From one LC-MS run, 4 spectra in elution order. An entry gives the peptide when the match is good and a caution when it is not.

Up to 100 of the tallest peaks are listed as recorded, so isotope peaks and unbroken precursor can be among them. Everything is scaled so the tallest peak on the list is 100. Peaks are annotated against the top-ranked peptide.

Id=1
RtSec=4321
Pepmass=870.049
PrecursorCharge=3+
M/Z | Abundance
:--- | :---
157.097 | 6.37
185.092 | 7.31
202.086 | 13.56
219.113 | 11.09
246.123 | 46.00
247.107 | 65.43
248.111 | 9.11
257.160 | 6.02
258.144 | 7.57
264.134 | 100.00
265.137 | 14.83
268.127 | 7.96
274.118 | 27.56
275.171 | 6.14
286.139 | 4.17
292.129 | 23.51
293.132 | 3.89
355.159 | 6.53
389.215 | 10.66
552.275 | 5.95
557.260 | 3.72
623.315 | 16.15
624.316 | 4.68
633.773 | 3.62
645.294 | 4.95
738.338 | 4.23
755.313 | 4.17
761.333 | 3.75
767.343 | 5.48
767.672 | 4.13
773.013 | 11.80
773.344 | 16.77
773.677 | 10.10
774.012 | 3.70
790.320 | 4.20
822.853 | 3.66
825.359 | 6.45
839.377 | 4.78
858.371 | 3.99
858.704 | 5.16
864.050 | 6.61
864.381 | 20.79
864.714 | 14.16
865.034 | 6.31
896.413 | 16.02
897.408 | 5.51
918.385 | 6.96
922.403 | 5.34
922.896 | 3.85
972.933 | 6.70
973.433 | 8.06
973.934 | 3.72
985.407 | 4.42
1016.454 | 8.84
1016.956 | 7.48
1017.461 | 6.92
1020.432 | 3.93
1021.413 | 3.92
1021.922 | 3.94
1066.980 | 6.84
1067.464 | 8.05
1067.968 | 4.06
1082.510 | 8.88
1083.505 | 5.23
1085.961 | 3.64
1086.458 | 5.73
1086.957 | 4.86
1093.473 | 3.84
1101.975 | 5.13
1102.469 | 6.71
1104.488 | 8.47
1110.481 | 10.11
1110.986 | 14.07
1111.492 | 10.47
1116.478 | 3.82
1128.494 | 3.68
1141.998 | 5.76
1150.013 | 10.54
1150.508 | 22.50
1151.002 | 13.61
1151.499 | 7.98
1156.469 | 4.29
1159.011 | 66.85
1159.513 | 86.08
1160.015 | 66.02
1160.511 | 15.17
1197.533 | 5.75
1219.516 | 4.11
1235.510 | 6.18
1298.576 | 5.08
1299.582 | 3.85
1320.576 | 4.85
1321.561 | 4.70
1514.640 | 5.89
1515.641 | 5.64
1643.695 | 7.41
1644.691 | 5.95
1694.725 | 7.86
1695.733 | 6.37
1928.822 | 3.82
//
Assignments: 275.171 [y2+] | 389.215 [y3+] | 552.275 [y4+] | 623.315 [y5+] | 738.338 [y6+] | 839.377 [y7+] | 896.413 [y8+] | 1082.510 [y10+] | 1219.516 [y11+] | 1320.576 [y12+] | 1514.640 [y14+] | 1643.695 [y15+] | 922.403 [y17++] | 972.933 [y18++] | 1016.454 [y19++] | 1066.980 [y20++] | 1159.011 [y22++] | 773.013 [y22+++] | 292.129 [b2+] | 1110.481 [b21++] | 257.160 [y2-H2O+] | 258.144 [y2-NH3+] | 268.127 [y4-NH3++] | 1150.013 [y22-H2O++] | 1150.508 [y22-NH3++] | 274.118 [b2-H2O+] | 755.313 [b14-NH3++] | 1694.725 [b16-H2O+] | 1020.432 [b20-NH3++] | 1101.975 [b21-NH3++] | 264.134 [a2+] | 864.050 [precursor-H2O+++] | 864.381 [precursor-NH3+++] | 157.097 [int(VG)] | 185.092 [int(PS)] | 286.139 [int(PST)] | 265.137 [a2+ isotope] | 293.132 [b2+ isotope] | 624.316 [y5+ isotope] | 773.344 [y22+++ isotope] | 773.677 [y22+++ 2nd isotope] | 774.012 [y22+++ 3rd isotope] | 864.714 [precursor-NH3+++ isotope] | 897.408 [y8+ isotope] | 973.433 [y18++ isotope] | 973.934 [y18++ 2nd isotope] | 1016.956 [y19++ isotope] | 1017.461 [y19++ 2nd isotope] | 1083.505 [y10+ isotope] | 1102.469 [b21-NH3++ isotope] | 1110.986 [b21++ isotope] | 1111.492 [b21++ 2nd isotope] | 1151.002 [y22-NH3++ isotope] | 1151.499 [y22-NH3++ 2nd isotope] | 1159.513 [y22++ isotope] | 1160.015 [y22++ 2nd isotope] | 1160.511 [y22++ 3rd isotope] | 1515.641 [y14+ isotope] | 1644.691 [y15+ isotope] | 1695.733 [b16-H2O+ isotope]
Peptide: QYPSTSTTVEGHTDSVGTDAYNQK and a sodium ion in place of a proton (+21.982 Da), position not fixed by the fragments
Estimated confidence: 90%
Protein's organism: Pseudomonas aeruginosa

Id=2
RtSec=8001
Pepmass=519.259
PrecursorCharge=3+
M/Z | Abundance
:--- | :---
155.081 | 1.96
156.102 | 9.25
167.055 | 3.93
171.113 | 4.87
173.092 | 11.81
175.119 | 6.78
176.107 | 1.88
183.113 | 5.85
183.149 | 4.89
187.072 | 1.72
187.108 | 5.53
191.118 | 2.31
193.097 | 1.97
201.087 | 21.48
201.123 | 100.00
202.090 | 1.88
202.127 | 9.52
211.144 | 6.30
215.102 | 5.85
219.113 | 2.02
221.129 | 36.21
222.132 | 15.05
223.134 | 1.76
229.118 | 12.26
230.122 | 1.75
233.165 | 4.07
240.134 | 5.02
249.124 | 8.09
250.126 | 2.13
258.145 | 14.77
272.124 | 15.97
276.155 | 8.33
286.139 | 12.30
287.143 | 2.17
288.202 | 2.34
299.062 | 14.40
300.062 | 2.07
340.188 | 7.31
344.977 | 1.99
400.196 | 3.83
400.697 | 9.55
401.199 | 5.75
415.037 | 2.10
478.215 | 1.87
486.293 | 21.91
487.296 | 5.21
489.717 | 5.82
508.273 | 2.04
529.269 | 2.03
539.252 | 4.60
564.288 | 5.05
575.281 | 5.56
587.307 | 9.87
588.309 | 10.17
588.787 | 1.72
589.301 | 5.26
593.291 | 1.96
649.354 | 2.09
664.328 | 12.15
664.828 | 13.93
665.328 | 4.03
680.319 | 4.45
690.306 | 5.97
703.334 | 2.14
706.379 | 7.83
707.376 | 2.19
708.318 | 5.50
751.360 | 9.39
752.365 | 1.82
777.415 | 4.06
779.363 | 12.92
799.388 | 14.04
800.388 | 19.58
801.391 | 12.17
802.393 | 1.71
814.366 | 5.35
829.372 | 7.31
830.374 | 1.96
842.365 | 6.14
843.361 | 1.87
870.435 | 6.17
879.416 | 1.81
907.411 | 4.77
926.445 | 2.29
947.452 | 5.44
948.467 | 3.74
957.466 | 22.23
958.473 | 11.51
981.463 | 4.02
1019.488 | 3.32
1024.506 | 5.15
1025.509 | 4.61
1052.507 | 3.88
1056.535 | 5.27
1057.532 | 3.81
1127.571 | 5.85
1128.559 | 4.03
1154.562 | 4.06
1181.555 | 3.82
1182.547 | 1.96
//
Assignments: nothing assigned
Peptide: none found

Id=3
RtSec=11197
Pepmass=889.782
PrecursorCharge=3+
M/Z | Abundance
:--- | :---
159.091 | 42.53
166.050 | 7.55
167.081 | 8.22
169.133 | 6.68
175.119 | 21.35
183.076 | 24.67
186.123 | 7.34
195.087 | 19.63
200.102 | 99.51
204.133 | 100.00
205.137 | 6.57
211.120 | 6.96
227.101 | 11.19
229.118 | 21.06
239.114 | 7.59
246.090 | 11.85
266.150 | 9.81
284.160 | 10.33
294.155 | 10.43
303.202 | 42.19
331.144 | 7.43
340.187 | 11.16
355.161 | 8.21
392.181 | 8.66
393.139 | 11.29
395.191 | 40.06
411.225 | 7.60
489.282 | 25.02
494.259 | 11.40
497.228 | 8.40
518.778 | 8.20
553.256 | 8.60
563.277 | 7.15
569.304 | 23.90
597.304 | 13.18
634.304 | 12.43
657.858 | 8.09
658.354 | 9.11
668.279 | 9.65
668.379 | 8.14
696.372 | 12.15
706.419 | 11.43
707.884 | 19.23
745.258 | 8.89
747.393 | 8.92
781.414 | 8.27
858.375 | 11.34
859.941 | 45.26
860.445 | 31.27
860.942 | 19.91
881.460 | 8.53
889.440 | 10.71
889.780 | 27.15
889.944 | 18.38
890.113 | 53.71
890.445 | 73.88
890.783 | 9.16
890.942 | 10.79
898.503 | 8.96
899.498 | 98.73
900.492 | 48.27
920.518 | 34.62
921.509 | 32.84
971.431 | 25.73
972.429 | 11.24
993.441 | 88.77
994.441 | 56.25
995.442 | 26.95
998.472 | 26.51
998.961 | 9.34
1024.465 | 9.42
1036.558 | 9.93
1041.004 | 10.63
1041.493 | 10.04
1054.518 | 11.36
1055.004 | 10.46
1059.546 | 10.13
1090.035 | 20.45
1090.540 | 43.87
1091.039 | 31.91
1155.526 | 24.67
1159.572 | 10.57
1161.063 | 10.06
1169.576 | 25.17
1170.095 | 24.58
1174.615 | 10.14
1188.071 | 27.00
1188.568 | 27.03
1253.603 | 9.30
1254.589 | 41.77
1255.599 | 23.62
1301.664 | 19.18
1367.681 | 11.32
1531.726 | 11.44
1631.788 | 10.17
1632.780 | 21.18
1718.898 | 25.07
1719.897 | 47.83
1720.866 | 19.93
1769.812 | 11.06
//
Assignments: 204.133 [y2+] | 303.202 [y3+] | 489.282 [y4+] | 899.498 [y8+] | 1036.558 [y9+] | 518.778 [y9++] | 569.304 [y10++] | 200.102 [b2+] | 331.144 [b3+] | 745.258 [b6+] | 971.431 [b8+] | 1155.526 [b10+] | 1254.589 [b11+] | 1367.681 [b12+] | 1631.788 [b14+] | 1054.518 [b18++] | 1090.035 [b19++] | 186.123 [y2-H2O+] | 183.076 [b2-NH3+] | 889.780 [precursor+++] | 266.150 [int(PSV-H2O)] | 284.160 [int(PSV)] | 340.187 [int(PEI)] | 411.225 [int(PEIA)] | 597.304 [int(PEIAW)] | 696.372 [int(PEIAWV)] | 159.091 [W immonium] | 205.137 [y2+ isotope] | 890.113 [precursor+++ isotope] | 890.445 [precursor+++ 2nd isotope] | 890.783 [precursor+++ 3rd isotope] | 972.429 [b8+ isotope] | 1090.540 [b19++ isotope] | 1091.039 [b19++ 2nd isotope] | 1255.599 [b11+ isotope]
Peptide: AQMNYDLIPSVIYTHPEIAWVGK with a sodium ion in place of a proton (+21.982 Da) (unlocalised)
Estimated confidence: 90%
Protein's organism: Pseudomonas aeruginosa

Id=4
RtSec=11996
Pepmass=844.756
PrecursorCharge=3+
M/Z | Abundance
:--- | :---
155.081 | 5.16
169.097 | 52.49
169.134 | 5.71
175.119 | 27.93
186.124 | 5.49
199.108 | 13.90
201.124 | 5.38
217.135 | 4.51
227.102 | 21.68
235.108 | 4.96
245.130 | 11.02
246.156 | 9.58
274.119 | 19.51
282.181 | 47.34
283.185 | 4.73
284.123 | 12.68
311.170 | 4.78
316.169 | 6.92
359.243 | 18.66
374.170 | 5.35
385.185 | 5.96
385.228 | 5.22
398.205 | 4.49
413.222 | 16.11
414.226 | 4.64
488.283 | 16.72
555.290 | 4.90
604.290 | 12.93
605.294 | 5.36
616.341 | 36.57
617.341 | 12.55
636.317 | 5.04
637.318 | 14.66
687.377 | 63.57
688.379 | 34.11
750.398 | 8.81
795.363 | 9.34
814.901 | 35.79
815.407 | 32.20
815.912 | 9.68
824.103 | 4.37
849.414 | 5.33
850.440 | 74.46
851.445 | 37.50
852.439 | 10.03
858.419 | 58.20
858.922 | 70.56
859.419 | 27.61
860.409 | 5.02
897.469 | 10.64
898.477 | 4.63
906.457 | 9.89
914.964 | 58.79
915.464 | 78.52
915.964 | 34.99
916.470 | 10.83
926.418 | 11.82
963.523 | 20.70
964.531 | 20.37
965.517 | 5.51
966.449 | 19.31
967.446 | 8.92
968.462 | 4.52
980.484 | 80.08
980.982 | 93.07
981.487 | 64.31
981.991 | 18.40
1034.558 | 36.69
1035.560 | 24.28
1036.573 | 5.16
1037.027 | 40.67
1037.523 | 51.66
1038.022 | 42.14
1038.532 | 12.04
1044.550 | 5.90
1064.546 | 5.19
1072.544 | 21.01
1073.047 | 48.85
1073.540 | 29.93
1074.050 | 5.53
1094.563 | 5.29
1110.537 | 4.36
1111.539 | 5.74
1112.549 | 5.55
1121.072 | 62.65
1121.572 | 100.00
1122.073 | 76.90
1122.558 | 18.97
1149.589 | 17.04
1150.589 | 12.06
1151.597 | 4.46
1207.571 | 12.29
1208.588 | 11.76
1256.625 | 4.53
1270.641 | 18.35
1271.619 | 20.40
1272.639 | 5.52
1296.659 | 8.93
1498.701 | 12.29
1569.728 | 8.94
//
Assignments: nothing assigned
Peptide: no confident match

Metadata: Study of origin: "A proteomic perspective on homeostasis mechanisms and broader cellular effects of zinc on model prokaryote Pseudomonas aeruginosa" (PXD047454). Taxonomy: Pseudomonas aeruginosa PAO1. Cell pellets lysed in HEPES/SDS, benzonase, DTT/iodoacetamide, magnetic bead (SP3-like) clean-up, trypsin digestion; C18 nanoLC 240-min gradient on Q Exactive, DDA top10 and DIA 24 m/z windows. Sample details: material: cells; medium: M9 minimal medium; time: 16 h (mid-log phase). Proteins were subjected to digestion with trypsin. MS used: Q Exactive.